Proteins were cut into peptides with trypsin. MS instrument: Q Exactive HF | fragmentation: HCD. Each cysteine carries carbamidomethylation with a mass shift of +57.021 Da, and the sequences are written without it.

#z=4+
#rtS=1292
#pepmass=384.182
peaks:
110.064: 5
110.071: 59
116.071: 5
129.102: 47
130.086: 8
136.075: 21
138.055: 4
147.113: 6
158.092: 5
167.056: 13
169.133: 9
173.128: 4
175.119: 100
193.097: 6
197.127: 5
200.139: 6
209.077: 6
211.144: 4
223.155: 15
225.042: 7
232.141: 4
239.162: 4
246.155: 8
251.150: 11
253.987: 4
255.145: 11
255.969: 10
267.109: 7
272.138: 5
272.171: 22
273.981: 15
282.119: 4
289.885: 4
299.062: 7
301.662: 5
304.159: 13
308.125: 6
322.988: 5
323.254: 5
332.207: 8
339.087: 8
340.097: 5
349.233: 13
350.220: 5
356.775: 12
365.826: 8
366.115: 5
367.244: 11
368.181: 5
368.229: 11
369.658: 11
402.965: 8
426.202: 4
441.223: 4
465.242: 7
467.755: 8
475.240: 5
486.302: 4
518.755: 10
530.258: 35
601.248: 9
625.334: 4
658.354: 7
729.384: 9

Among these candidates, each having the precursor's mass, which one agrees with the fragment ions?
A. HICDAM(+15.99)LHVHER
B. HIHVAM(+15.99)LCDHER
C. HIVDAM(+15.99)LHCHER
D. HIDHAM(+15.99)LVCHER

Result: C, HIVDAM(+15.99)LHCHER. In terms of matched b and y ions, the counts are 4 for A, 4 for B, 9 for C and 5 for D.

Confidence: secure, 99%
Fragment annotation: 175.12 = y1 +R | 304.16 = y2 +E | 441.22 = y3 +H | 601.25 = y4 +C | 369.66 = y5++ +H | 426.20 = y6++ +L | 251.15 = b2 +HI | 350.22 = b3 +V | 465.24 = b4 +D | 158.09 = y1-NH3 | 332.21 = b3-H2O | 223.16 = a2 | 368.18 = precursor-CH4SO++++ | 110.07 = imm(H)